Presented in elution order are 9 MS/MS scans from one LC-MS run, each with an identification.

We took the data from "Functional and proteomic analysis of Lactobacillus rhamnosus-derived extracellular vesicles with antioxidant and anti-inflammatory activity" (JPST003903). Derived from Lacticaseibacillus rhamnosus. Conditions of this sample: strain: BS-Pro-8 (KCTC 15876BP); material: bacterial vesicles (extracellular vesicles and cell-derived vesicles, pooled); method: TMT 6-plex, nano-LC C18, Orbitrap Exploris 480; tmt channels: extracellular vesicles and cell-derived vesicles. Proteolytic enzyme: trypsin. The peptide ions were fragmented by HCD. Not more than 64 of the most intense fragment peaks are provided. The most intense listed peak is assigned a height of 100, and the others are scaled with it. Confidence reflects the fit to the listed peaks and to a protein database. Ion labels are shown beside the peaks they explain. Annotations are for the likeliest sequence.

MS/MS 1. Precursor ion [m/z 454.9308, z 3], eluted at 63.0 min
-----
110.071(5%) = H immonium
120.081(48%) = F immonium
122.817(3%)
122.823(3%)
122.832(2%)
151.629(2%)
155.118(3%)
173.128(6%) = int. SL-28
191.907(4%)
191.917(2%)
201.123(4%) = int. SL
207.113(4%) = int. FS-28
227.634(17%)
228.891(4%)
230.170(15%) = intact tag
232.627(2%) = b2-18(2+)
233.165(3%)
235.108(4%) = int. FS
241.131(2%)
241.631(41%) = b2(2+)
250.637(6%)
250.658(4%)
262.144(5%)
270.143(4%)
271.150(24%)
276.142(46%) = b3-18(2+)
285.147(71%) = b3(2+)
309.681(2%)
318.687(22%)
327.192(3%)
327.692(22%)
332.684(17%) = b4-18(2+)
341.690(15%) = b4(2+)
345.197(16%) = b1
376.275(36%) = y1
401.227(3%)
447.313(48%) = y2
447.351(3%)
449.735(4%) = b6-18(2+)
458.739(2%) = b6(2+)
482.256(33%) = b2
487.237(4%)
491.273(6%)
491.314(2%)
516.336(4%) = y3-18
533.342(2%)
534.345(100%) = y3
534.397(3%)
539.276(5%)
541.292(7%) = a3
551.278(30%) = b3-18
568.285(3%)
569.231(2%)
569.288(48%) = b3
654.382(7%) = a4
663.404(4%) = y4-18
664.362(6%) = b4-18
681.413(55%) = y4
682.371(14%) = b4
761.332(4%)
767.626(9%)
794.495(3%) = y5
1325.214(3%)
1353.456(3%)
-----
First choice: [+229.1629]-DHSLFSAK[+229.1629] - secure, 99%

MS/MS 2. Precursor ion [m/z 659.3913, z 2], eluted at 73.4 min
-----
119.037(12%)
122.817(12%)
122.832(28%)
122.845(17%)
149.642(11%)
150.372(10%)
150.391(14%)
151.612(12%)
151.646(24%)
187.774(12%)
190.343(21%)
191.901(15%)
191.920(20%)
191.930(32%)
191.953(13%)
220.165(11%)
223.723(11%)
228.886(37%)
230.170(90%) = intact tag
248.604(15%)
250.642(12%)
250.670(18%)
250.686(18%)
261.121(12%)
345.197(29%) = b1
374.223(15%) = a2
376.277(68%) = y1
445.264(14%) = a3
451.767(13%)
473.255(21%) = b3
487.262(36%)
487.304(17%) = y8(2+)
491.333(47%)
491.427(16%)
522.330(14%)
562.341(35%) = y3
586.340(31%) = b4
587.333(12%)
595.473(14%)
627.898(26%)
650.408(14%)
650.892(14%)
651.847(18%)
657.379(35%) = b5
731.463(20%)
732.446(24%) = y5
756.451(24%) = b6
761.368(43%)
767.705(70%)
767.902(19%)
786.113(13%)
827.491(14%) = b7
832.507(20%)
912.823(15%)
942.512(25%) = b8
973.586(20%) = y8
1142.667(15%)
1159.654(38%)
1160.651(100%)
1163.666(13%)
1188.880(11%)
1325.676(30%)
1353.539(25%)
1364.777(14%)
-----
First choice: [+229.1629]-DGALAVADK[+229.1629] - secure, 99%

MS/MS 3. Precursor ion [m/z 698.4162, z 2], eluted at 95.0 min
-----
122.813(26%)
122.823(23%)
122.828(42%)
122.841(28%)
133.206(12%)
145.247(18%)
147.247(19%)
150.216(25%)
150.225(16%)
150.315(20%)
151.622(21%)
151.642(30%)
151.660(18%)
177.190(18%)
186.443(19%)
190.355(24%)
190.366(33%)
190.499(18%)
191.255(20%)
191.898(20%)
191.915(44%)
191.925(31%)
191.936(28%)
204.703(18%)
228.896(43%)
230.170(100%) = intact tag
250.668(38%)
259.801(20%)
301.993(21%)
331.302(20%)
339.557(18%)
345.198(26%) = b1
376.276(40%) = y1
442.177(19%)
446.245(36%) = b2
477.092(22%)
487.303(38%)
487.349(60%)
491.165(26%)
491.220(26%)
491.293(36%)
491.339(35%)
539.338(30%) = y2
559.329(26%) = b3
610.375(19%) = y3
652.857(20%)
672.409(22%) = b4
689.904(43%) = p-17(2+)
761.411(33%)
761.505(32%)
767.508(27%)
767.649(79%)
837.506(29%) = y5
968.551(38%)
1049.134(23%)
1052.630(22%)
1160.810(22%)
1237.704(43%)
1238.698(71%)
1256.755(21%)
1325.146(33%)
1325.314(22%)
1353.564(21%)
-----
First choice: [+229.1629]-DTILNAYK[+229.1629] - probable, 90%

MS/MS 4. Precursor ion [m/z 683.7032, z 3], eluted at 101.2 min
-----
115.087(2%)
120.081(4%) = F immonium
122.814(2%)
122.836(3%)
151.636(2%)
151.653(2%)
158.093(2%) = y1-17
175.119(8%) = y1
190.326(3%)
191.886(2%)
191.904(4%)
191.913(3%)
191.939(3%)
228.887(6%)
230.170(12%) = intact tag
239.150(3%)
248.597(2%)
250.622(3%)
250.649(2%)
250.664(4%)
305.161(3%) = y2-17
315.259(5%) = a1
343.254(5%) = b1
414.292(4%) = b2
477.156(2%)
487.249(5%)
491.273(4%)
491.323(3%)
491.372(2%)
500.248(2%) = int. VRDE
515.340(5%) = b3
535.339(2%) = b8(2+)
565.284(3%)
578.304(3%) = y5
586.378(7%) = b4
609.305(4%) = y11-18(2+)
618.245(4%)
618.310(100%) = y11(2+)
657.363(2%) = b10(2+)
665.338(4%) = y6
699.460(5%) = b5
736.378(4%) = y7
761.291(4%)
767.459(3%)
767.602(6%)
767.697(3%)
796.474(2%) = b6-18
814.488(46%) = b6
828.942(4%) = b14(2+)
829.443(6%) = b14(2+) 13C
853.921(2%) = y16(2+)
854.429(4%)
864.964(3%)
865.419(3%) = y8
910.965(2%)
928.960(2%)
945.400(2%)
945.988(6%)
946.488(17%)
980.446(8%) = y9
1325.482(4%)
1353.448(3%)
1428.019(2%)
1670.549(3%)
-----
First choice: [+229.1629]-LATALDVRDEASGQAFR - secure, 99%

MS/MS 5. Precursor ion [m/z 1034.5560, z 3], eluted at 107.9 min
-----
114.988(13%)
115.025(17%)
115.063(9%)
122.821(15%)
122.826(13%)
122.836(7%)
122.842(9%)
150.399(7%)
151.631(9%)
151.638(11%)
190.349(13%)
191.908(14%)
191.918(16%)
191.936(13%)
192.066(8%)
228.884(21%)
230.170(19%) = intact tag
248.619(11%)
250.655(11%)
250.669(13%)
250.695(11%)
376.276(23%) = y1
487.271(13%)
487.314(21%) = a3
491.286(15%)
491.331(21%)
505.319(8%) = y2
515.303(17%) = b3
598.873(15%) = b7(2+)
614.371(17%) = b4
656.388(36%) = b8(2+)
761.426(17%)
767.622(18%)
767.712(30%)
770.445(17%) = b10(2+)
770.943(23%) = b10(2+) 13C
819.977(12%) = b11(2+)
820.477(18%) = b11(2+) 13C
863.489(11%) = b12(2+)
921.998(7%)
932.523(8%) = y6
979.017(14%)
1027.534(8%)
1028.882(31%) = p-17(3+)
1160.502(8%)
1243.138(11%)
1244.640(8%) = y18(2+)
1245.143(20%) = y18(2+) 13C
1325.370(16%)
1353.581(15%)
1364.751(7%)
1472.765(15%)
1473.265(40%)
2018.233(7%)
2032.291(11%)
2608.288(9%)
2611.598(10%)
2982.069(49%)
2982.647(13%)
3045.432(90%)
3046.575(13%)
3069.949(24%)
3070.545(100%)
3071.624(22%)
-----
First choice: [+229.1629]-GVEVPK[+229.1629]QDVEVSDDDVNAELEK[+229.1629] - probable, 90%

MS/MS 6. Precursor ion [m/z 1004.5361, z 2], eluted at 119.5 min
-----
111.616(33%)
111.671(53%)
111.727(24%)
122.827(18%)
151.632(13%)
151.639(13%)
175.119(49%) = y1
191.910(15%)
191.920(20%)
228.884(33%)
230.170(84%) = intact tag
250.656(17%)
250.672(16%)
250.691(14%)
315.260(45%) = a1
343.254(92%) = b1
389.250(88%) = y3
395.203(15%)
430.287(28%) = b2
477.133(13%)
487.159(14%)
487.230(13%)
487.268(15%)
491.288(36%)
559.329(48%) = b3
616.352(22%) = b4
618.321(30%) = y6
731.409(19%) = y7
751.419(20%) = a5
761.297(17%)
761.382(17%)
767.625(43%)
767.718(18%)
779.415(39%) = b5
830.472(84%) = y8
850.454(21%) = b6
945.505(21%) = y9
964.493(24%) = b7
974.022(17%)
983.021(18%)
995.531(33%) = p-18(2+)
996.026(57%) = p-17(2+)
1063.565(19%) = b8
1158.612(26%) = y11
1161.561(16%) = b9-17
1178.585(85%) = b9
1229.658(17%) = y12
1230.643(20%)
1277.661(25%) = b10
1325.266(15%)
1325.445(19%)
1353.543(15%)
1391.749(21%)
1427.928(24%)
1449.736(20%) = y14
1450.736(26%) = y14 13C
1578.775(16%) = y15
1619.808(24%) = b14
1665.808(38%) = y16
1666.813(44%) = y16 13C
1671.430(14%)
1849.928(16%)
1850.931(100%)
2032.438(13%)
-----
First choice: [+229.1629]-LSEGYANVDVIGGDTLR - secure, 99%

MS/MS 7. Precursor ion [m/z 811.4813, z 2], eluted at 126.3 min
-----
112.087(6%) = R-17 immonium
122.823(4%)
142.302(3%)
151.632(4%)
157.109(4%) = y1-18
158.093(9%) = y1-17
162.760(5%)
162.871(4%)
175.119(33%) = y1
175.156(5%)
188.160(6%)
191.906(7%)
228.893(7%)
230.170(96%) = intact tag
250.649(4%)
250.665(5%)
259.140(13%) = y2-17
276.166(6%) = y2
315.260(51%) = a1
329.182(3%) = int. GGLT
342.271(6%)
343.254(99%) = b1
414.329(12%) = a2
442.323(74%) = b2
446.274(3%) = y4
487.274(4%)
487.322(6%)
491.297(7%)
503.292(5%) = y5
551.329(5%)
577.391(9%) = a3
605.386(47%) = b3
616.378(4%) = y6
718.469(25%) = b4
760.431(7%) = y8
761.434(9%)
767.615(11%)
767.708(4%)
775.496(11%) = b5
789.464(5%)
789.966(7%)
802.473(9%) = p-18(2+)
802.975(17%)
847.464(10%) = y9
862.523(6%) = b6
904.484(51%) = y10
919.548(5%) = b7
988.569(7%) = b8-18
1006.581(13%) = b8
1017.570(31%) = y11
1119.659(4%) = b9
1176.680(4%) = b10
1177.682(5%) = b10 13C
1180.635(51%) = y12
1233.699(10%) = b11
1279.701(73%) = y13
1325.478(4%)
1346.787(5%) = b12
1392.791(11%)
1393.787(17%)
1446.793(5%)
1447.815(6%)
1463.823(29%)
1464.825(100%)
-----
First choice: [+229.1629]-IVYLGSGSLGGLTR - secure, 99%

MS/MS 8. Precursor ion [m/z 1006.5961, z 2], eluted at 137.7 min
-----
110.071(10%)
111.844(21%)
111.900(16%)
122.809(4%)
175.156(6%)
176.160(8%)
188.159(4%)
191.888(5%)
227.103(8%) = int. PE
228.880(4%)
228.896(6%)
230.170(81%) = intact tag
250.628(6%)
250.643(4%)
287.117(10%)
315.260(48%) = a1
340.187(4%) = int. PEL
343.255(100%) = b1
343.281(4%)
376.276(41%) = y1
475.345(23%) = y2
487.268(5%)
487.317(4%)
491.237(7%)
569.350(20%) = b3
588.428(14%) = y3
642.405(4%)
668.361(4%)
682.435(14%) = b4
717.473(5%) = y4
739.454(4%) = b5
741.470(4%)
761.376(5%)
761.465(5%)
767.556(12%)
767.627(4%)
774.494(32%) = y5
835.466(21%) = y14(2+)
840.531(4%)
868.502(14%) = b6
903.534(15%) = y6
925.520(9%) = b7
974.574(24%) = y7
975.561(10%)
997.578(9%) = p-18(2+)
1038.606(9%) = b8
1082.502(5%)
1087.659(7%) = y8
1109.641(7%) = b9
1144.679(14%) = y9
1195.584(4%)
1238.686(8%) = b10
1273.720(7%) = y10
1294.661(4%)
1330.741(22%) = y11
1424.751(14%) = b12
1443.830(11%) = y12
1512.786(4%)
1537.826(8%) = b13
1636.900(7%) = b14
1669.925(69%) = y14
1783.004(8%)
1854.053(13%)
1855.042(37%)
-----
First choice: [+229.1629]-LPELGEGLAEGEIVK[+229.1629] - probable, 90%

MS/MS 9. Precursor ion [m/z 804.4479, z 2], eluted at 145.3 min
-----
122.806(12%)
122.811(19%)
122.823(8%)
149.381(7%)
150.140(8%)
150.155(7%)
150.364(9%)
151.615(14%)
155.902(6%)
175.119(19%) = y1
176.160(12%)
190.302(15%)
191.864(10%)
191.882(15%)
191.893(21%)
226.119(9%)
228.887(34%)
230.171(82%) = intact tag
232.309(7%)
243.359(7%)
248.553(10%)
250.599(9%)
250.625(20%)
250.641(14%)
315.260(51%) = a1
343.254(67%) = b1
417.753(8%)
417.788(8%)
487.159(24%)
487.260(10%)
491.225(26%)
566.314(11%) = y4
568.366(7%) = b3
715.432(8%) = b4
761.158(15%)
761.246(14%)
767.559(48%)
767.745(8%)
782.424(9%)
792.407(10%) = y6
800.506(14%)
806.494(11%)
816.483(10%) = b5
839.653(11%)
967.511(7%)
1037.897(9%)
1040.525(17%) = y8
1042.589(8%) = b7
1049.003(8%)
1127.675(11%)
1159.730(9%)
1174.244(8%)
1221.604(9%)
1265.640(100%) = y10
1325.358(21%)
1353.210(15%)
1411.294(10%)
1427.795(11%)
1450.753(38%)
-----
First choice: [+229.1629]-LPQFTPELFMR - secure, 99%